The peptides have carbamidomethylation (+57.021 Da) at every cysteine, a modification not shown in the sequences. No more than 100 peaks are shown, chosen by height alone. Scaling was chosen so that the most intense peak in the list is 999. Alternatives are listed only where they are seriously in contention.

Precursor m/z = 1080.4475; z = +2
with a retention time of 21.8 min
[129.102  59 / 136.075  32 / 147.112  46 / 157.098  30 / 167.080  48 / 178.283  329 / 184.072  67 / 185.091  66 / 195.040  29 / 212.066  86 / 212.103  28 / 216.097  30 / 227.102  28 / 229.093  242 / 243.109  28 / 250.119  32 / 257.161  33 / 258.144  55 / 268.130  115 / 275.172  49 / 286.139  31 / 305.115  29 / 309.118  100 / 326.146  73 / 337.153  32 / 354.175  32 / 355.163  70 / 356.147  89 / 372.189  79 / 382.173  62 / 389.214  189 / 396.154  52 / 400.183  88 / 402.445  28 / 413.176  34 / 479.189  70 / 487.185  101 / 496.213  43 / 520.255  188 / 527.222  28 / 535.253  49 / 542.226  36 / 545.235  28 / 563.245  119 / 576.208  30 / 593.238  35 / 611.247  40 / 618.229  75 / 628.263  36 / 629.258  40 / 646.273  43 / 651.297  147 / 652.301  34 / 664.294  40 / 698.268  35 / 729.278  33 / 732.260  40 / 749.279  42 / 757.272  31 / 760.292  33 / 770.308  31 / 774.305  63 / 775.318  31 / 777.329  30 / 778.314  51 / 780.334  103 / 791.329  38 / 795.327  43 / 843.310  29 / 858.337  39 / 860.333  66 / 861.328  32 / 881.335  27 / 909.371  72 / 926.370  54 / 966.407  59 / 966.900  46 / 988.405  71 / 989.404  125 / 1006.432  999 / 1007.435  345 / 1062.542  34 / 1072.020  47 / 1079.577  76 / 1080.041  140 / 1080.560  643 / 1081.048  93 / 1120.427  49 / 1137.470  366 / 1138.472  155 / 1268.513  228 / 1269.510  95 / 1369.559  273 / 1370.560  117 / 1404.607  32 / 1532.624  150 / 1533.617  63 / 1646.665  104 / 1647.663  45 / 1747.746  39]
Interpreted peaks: 1006.432 -> y8 | 1137.470 -> y9 | 1007.435 -> y8 M+1 | 1369.559 -> y11 | 229.093 -> b2 | 1268.513 -> y10 | 389.214 -> y3 | 520.255 -> y4 | 1138.472 -> y9 M+1 | 1532.624 -> y12 | 651.297 -> y5 | 989.404 -> y8-NH3 | 563.245 -> int(PSTNY) | 1370.560 -> y11 M+1 | 268.130 -> int(PST-H2O) | 1646.665 -> y13 | 780.334 -> y6 | 487.185 -> int(MPEE) | 309.118 -> b3-NH3 | 1269.510 -> y10 M+1 | 356.147 -> int(PEE) | 400.183 -> int(NPST) | 212.066 -> b2-NH3 | 372.189 -> y3-NH3 | 618.229 -> int(PEEMM) | 326.146 -> b3 | 909.371 -> y7 | 185.091 -> int(PS) | 1533.617 -> y12 M+1 | 774.305 -> b7-NH3 | 966.407 -> y16^2 | 129.102 -> y1-H2O | 258.144 -> y2-NH3 | 396.154 -> b4-NH3 | 275.172 -> y2 | 167.080 -> int(PS-H2O) | 147.112 -> y1 | 966.900 -> y16^2 M+1 | 1647.663 -> y13 M+1 | 496.213 -> b5-H2O | 611.247 -> b6-NH3 | 664.294 -> int(PSTNYT) | 791.329 -> b7 | 628.263 -> b6 | 413.176 -> b4 | 652.301 -> y5 M+1 | 257.161 -> y2-H2O | 136.075 -> Imm-Y | 286.139 -> int(PST) | 157.098 -> int(PS-CO) | 216.097 -> int(TN) | 227.102 -> int(PE) | 212.103 -> int(NP) | 243.109 -> int(NQ)
Peptide call: NNPSTNYTMMPEEMMNQK
Reliability: very strong, 99%
Lower-ranked matches: none close
Chemical formula: C87H138N24O32S4; Monoisotopic mass: 2158.8792 Da; Backbone bonds with an ion: 16 of 17; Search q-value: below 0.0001; Protein match: Sulfotransferase 1E1 (Sult1e1, P49891); Measured neutral mass: 2158.880 Da; Order taken from the database: none

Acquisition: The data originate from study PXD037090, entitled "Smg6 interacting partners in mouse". The sample originates from Mus musculus. Sample conditions: material: chromatoid body from testis; genotype: Smg6 germ-cell conditional knockout (Ngn3-Cre); extract: DDX4 immunoprecipitation (chromatoid body isolation). The proteins underwent trypsin digestion. Precursors were fragmented using HCD; instrument: LTQ Orbitrap Elite.